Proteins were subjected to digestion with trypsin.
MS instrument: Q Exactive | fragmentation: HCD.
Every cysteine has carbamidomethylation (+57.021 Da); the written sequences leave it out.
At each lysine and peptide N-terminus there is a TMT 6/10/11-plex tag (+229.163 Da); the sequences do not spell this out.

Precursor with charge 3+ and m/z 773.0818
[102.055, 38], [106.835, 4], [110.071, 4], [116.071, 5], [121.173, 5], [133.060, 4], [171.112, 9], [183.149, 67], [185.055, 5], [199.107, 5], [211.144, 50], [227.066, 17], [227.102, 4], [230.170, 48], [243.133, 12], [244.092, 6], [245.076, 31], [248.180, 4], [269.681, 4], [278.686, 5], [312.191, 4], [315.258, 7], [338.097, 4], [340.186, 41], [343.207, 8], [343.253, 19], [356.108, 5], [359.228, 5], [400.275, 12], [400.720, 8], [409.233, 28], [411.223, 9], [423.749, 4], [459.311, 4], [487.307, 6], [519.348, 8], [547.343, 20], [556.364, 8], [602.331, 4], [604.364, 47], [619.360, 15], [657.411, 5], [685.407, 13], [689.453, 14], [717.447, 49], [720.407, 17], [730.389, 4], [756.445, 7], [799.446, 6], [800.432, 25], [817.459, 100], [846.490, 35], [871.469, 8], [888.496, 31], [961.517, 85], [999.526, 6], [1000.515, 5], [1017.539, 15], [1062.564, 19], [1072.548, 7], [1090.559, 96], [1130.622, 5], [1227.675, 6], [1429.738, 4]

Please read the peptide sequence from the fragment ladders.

Precursor: m/z 773.0818; charge: 3+; neutral mass: 2316.224 Da.

y series, read from the C-terminus, starting from water plus a proton (19.018):
y1 133.060: +114.042 = N
y3 619.360: +486.300 = a gap consistent with E + K(+229.16)
y4 720.407: +101.047 = T
y5 817.459: +97.052 = P
y6 888.496: +71.037 = A
y7 1017.539: +129.043 = E
y8 1130.622: +113.083 = L/I
y9 1227.675: +97.053 = P
How far from the last y ion to MH+? 1089.56 = an unresolved gap

Reading the b ions from the N-terminus, with a proton (1.007) as the start:
b1 343.253: +342.246 = L/I with the terminal +229.16
b2 400.275: +57.022 = G
b3 547.343: +147.068 = F
b4 604.364: +57.021 = G
b5 717.447: +113.083 = L/I
b6 846.490: +129.043 = E
b7 961.517: +115.027 = D
b8 1090.559: +129.042 = E
b 1429.738: +339.179 = an unresolved gap

Putting the steps together: LGFGLEDEPLEAPT<486.300>N. This is not a full sequence. L is written for L/I.

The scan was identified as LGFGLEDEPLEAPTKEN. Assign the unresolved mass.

486.300: K[TMT6plex]E, 486.300 by calculation
The whole peptide comes to 2316.225 Da, against 2316.224 measured.

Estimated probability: 0.99
Fragment matches:
* 102.06 = imm(E)
* 133.06 = y1
* 171.11 = GL internal
* 183.15 = PL-28 internal
* 199.11 = PT internal
* 211.14 = PL internal
* 227.10 = EP internal
* 230.17 = cleaved tag
* 243.13 = LE internal
* 244.09 = y2-18
* 245.08 = y2-17
* 315.26 = a1
* 340.19 = EPL internal
* 343.25 = b1
* 400.28 = b2
* 400.72 = y5-17(2+)
* 409.23 = y5(2+)
* 411.22 = PLEA internal
* 459.31 = TK internal
* 487.31 = KE internal
* 519.35 = a3
* 547.34 = b3
* 556.36 = PTK internal
* 602.33 = y3-17
* 604.36 = b4
* 619.36 = y3
* 685.41 = PTKE internal
* 689.45 = a5
* 717.45 = b5
* 720.41 = y4
* 799.45 = y5-18
* 800.43 = y5-17
* 817.46 = y5
* 846.49 = b6
* 871.47 = y6-17
* 888.50 = y6
* 961.52 = b7
* 999.53 = y7-18
* 1000.52 = y7-17
* 1017.54 = y7
* 1062.56 = a8
* 1072.55 = b8-18
* 1090.56 = b8
* 1130.62 = y8
* 1227.68 = y9
* 1429.74 = b11